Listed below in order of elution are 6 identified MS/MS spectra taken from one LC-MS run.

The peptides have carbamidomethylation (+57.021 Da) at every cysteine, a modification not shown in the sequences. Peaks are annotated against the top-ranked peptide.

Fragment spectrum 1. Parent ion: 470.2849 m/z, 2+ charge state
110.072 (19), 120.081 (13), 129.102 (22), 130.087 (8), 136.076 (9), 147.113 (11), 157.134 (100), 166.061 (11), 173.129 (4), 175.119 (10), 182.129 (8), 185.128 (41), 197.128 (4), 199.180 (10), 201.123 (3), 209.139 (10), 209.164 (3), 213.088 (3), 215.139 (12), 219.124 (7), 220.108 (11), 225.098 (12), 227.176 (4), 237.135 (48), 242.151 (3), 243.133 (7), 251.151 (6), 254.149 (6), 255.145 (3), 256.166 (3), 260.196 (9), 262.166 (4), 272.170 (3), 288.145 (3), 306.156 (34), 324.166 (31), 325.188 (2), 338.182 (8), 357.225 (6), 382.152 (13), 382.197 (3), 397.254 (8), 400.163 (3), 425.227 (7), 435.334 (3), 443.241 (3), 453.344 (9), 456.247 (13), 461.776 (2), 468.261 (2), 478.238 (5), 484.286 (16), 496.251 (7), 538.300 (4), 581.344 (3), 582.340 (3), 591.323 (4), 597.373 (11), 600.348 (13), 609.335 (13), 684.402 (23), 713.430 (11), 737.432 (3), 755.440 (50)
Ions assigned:
147.113 y1
260.196 y2
397.254 y3
484.286 y4
597.373 y5
684.402 y6
755.440 y7
185.128 b2
256.166 b3
129.102 y1-18
130.087 y1-17
737.432 y7-18
325.188 b4-18
157.134 a2
461.776 precursor-17(2+)
173.129 int(SL-28)
201.123 int(SL)
225.098 int(SH)
251.151 int(HL)
338.182 int(LSH)
110.072 immonium H
Best match: ALASLSHLK
Posterior probability: 99%
Modified residues: none
Protein match: Immunoglobulin superfamily containing leucine-rich repeat protein (ISLR, O14498)
Protein's organism: Homo sapiens

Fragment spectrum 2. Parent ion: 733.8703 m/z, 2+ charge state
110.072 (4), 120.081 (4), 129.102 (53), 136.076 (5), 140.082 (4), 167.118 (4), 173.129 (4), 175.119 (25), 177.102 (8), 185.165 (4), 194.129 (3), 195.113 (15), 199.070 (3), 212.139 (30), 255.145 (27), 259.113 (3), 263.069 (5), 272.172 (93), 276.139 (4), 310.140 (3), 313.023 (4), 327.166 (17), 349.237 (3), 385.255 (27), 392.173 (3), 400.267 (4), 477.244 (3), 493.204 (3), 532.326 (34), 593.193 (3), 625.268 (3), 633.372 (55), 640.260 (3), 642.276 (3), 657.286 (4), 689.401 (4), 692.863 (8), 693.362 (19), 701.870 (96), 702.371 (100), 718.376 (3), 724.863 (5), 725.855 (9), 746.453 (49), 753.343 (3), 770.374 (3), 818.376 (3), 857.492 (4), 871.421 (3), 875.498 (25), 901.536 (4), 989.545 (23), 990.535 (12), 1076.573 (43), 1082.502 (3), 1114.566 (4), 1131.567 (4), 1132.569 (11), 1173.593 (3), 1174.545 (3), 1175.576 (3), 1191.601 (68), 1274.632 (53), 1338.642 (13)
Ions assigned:
175.119 y1
272.172 y2
385.255 y3
532.326 y4
633.372 y5
746.453 y6
875.498 y7
989.545 y8
1076.573 y9
1191.601 y10
1338.642 y11
276.139 b2
255.145 y2-17
857.492 y7-18
1173.593 y10-18
1274.632 y11-64
212.139 b2-64
259.113 b2-17
327.166 b3-64
657.286 b6-64
871.421 b8-64
1131.567 b10-64
701.870 precursor-64(2+)
724.863 precursor-18(2+)
263.069 int(M[Oxidation]D)
120.081 immonium F
702.371 precursor-64(2+) 13C
Best match: KM[Oxidation]DSNELTFIPR
Posterior probability: 99%
Modified residues: oxidation on M2
Protein match: Immunoglobulin superfamily containing leucine-rich repeat protein (ISLR, O14498)
Protein's organism: Homo sapiens

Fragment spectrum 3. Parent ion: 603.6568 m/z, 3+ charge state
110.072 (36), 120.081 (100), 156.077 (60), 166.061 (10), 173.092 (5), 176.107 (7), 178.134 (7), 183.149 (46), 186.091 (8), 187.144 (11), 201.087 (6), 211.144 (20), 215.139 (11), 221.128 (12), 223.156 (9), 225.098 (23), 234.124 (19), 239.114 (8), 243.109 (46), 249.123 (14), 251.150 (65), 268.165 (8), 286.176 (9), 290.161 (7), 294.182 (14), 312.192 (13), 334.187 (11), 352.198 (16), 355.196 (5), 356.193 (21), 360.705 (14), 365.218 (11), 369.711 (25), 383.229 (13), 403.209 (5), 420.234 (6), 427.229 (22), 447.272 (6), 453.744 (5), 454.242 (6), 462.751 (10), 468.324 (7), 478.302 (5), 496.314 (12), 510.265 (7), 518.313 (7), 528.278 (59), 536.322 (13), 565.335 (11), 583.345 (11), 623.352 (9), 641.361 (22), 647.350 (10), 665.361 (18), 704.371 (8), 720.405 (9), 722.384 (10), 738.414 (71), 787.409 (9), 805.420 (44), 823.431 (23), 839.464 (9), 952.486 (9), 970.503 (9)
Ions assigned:
156.077 y1
243.109 y2
356.193 y3
427.229 y4
528.278 y5
641.361 y6
738.414 y7
369.711 y7(2+)
839.464 y8
420.234 y8(2+)
251.150 b2
352.198 b3
536.322 b5
665.361 b6
722.384 b7
823.431 b8
970.503 b9
225.098 y2-18
510.265 y5-18
623.352 y6-18
720.405 y7-18
360.705 y7-18(2+)
334.187 b3-18
447.272 b4-18
518.313 b5-18
647.350 b6-18
704.371 b7-18
805.420 b8-18
952.486 b9-18
223.156 a2
173.092 int(TA)
183.149 int(PL-28)
187.144 int(TL-28)
201.087 int(AE)
211.144 int(PL)
215.139 int(TL)
221.128 int(TF-28)
239.114 int(HT)
249.123 int(TF)
268.165 int(TLA-18)
286.176 int(TLA)
294.182 int(TPL-18)
312.192 int(TPL)
383.229 int(PLTA)
496.314 int(PLTAL)
583.345 int(PLTALS)
110.072 immonium H
120.081 immonium F
Best match: LHTLAEGTFTPLTALSH
Posterior probability: 99%
Modified residues: none
Protein match: Immunoglobulin superfamily containing leucine-rich repeat protein (ISLR, O14498)
Protein's organism: Homo sapiens

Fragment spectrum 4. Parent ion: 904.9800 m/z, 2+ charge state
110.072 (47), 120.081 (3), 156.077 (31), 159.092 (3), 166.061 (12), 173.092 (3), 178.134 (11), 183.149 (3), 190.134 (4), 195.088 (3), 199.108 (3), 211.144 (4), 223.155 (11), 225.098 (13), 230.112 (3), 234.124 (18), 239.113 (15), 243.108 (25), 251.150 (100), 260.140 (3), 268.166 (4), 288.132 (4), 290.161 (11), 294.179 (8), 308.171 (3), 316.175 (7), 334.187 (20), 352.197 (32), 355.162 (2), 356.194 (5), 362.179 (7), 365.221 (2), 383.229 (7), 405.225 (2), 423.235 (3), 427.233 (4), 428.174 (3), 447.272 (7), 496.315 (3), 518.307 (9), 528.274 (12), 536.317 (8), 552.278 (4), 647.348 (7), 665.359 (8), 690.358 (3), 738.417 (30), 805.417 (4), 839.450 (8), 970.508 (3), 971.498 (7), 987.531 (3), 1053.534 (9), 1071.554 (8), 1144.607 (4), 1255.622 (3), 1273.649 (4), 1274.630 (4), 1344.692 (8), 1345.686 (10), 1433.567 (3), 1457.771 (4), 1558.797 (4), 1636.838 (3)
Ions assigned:
156.077 y1
243.108 y2
356.194 y3
427.233 y4
528.274 y5
738.417 y7
839.450 y8
1144.607 y11
1273.649 y12
1344.692 y13
1457.771 y14
1558.797 y15
251.150 b2
352.197 b3
536.317 b5
665.359 b6
970.508 b9
1071.554 b10
225.098 y2-18
1255.622 y12-18
334.187 b3-18
447.272 b4-18
518.307 b5-18
647.348 b6-18
805.417 b8-18
1053.534 b10-18
223.155 a2
173.092 int(TA)
183.149 int(PL-28)
199.108 int(TP)
211.144 int(PL)
239.113 int(HT)
383.229 int(PLTA)
423.235 int(HTLA)
496.315 int(PLTAL)
110.072 immonium H
120.081 immonium F
1345.686 y13 13C
Best match: LHTLAEGTFTPLTALSH
Posterior probability: 99%
Modified residues: none
Protein match: Immunoglobulin superfamily containing leucine-rich repeat protein (ISLR, O14498)
Protein's organism: Homo sapiens

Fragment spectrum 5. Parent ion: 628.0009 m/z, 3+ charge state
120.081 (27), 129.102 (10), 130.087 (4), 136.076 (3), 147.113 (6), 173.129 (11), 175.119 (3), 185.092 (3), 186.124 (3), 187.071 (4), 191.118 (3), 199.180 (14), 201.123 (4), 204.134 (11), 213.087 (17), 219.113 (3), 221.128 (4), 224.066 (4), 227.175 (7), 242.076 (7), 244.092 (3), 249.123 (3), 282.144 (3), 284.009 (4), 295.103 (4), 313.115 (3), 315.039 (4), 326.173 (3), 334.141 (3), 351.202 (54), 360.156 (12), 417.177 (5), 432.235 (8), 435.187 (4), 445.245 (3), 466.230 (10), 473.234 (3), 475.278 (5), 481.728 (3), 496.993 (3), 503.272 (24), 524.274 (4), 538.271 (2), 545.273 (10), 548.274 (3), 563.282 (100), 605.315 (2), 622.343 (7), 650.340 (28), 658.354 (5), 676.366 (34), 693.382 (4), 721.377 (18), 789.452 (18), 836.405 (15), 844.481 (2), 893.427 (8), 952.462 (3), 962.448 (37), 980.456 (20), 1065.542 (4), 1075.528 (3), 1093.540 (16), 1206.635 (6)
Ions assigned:
147.113 y1
204.134 y2
351.202 y3
466.230 y4
563.282 y5
282.144 y5(2+)
676.366 y6
789.452 y7
432.235 b3
503.272 b4
650.340 b5
721.377 b6
836.405 b7
893.427 b8
980.456 b9
1093.540 b10
1206.635 b11
129.102 y1-18
130.087 y1-17
186.124 y2-18
545.273 y5-18
658.354 y6-18
962.448 b9-18
481.728 b9-18(2+)
1075.528 b10-18
538.271 b10-18(2+)
475.278 a4
622.343 a5
693.382 a6
952.462 a9
1065.542 a10
173.129 int(SL-28)
185.092 int(PD-28)
187.071 int(AN[Deamidated])
191.118 int(AF-28)
199.180 int(LL-28)
201.123 int(SL)
213.087 int(PD)
219.113 int(AF)
227.175 int(LL)
244.092 int(AN[Deamidated]G)
326.173 int(IPD)
334.141 int(FAN[Deamidated])
360.156 int(PDF)
417.177 int(PDFG)
120.081 immonium F
Best match: RFQAFAN[Deamidated]GSLLIPDFGK
Posterior probability: 99%
Modified residues: deamidation on N7
Protein match: Immunoglobulin superfamily containing leucine-rich repeat protein (ISLR, O14498)
Protein's organism: Homo sapiens

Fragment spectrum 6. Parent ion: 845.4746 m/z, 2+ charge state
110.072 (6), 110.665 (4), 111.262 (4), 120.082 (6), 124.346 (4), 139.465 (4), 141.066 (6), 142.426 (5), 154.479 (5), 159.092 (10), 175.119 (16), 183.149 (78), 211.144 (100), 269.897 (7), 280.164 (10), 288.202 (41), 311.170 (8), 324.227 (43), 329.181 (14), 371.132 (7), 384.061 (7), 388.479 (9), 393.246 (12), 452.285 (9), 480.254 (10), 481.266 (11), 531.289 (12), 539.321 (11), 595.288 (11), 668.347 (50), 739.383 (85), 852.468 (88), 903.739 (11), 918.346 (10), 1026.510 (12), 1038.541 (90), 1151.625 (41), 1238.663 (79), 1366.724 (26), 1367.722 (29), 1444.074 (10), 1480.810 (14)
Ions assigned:
175.119 y1
288.202 y2
531.289 y4
668.347 y5
739.383 y6
852.468 y7
1038.541 y8
1151.625 y9
1238.663 y10
1366.724 y11
211.144 b2
324.227 b3
452.285 b4
539.321 b5
183.149 a2
311.170 int(LQS-18)
329.181 int(LQS)
110.072 immonium H
159.092 immonium W
1367.722 y11 13C
Best match: PLLQSLWLAHNEIR
Posterior probability: 99%
Modified residues: none
Protein match: Immunoglobulin superfamily containing leucine-rich repeat protein (ISLR, O14498)
Protein's organism: Homo sapiens

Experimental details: organism=Homo sapiens. The fragments were produced by HCD.